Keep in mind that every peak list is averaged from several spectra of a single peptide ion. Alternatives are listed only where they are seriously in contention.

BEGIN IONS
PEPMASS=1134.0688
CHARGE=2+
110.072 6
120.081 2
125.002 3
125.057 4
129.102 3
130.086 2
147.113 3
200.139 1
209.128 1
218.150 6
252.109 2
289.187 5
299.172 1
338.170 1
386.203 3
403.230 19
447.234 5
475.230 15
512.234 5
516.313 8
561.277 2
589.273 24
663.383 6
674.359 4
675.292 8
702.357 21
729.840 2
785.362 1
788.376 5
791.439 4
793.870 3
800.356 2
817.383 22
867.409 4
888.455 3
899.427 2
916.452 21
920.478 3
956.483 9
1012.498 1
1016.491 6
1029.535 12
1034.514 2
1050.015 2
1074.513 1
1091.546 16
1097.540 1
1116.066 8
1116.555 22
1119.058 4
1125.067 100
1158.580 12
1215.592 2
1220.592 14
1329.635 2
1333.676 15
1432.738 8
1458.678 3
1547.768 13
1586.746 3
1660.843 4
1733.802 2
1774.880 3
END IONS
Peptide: [Propionyl]-LGEHNIDVLEGNEQFINAAK
Confidence: very high
Formula: C99H155N27O34 | Calculated mass: 2266.1230 Da | Order not shown by the fragments: L1-E3
Ion assignments: 110.072 imm(H), 120.081 imm(F), 129.102 y1-H2O, 130.086 y1-NH3, 147.113 y1, 200.139 y2-H2O, 209.128 b2-H2O, 218.150 y2, 252.109 internal HN, 289.187 y3, 299.172 internal INA, 338.170 b3-H2O, 386.203 y4-NH3, 403.230 y4, 475.230 b4-H2O, 516.313 y5, 589.273 b5-H2O, 663.383 y6, 702.357 b6-H2O, 729.840 b13-H2O^2+, 791.439 y7, 793.870 b14-H2O^2+, 817.383 b7-H2O, 867.409 b15-H2O^2+, 916.452 b8-H2O, 920.478 y8, 956.483 y17^2+, 1012.498 y18-NH3^2+, 1029.535 b9-H2O, 1034.514 y9, 1074.513 y10-NH3, 1091.546 y10, 1125.067 precursor-H2O^2+, 1158.580 b10-H2O, 1215.592 b11-H2O, 1220.592 y11, 1329.635 b12-H2O, 1333.676 y12, 1432.738 y13, 1458.678 b13-H2O, 1547.768 y14, 1586.746 b14-H2O, 1660.843 y15, 1733.802 b15-H2O, 1774.880 y16

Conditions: The sample derives from Escherichia coli. Spectra were acquired by HCD fragmentation.